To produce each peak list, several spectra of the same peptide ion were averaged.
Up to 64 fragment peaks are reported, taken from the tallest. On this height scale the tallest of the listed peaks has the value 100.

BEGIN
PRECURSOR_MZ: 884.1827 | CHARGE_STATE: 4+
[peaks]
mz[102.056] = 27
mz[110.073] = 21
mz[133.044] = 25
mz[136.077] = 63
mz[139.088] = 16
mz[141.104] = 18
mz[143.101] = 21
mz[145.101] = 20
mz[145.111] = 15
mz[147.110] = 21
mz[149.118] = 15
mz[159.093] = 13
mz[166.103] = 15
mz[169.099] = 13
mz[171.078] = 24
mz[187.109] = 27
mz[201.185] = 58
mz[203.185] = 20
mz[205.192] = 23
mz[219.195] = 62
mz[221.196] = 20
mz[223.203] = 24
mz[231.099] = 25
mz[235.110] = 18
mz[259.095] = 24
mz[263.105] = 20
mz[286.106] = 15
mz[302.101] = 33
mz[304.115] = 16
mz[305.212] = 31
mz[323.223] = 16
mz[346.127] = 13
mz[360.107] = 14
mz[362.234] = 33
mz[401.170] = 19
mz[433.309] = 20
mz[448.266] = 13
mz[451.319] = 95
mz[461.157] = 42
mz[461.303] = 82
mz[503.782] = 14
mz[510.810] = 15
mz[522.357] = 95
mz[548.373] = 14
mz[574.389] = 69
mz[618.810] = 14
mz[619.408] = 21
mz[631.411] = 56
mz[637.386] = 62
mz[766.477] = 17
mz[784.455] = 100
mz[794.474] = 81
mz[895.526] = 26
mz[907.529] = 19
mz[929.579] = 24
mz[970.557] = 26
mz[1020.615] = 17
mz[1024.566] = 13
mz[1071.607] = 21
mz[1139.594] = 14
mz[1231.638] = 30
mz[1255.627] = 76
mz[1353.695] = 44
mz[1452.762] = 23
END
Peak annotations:
ion	m/z
y1 +K[+304.2054]	451.319
y2 +A	522.357
y3 +D	637.386
y4 +F	784.455
y6 +SV	970.557
y7 +T	1071.607
y8 +C[+57.0215]	1231.638
b1 +[+304.2054]-G	362.234
b2 +V	461.303
b3 +L	574.389
b4 +G	631.411
b5 +Y	794.474
b6 +T	895.526
b7 +E	1024.566
b8 +D	1139.594
b10 +DV	1353.695
b11 +V	1452.762
a2	433.309
a5	766.477
VS-H2O internal	169.099
VS internal	187.109
TE internal	231.099
DF-CO internal	235.110
DF internal	263.105
STD-H2O internal	286.106
N[+0.9840]GE internal	302.101
STD internal	304.115
TED internal	346.127
EDD internal	360.107
N[+0.9840]GEV internal	401.170
TEDD internal	461.157
imm E	102.056
imm C(cam)	133.044
imm Y	136.077
whole tag	305.212
Potential peptides:
1) [+304.2054]-GVLGYTEDDVVSTDFN[+0.9840]GEVC[+57.0215]TSVFDAK[+304.2054] | 99%
Matched intensity: 66% | Bond coverage: 17 of 26 | Species: Escherichia coli

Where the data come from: Material from Escherichia coli was analysed. Fragmentation was done with HCD.